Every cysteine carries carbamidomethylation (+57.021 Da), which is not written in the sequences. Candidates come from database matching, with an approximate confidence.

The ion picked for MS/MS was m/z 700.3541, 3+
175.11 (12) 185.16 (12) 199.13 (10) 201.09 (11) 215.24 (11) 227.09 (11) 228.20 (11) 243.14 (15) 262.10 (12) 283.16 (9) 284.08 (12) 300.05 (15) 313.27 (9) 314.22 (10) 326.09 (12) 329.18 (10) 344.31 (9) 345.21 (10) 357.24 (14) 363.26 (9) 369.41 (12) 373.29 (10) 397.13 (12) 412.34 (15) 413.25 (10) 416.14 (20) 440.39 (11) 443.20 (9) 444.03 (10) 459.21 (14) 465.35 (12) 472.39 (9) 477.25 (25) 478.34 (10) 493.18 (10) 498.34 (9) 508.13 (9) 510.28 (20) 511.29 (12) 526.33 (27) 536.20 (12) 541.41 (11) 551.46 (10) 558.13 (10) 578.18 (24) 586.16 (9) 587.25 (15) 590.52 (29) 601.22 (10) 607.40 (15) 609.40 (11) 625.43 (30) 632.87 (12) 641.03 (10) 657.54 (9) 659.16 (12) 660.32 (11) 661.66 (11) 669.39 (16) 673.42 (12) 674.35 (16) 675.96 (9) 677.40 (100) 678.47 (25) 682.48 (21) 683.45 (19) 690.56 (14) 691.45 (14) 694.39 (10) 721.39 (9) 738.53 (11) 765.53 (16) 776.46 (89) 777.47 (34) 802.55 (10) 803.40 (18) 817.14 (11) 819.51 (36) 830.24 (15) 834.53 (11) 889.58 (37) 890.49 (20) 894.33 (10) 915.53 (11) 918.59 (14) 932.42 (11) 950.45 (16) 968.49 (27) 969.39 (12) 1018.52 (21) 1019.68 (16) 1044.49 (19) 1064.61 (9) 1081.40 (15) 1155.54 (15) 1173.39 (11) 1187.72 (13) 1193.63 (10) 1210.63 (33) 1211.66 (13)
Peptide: QGNPIDIDDLEIVSLNTSR - good, 90%
Modified residues: none; Backbone bonds with an ion: 12 of 18
Peak assignments: y1 175.11 | b3-NH3 283.16 | y3-H2O 345.21 | y3 363.26 | b4 397.13 | y4 477.25 | y4 isotope 478.34 | b5 510.28 | b10++ 541.41 | y5 590.52 | b6 625.43 | y6 677.40 | y6 isotope 678.47 | b7-NH3 721.39 | y7 776.46 | y7 isotope 777.47 | y8 889.58 | y8 isotope 890.49 | b9 968.49 | b9 isotope 969.39 | y9 1018.52 | y9 isotope 1019.68 | b11 1210.63 | b11 isotope 1211.66

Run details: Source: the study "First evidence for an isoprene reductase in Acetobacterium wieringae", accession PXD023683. Experimental condition: organism: enrichment culture (Acetobacterium wieringae and Comamonas sp.); material: cells; medium: H2/bicarbonate minimal medium; treatment: isoprene; time: 10 days. Proteolysis: trypsin. Acquisition details: instrument Orbitrap Fusion Lumos, fragmentation HCD. The fragment scans are low resolution (about ±0.5 m/z).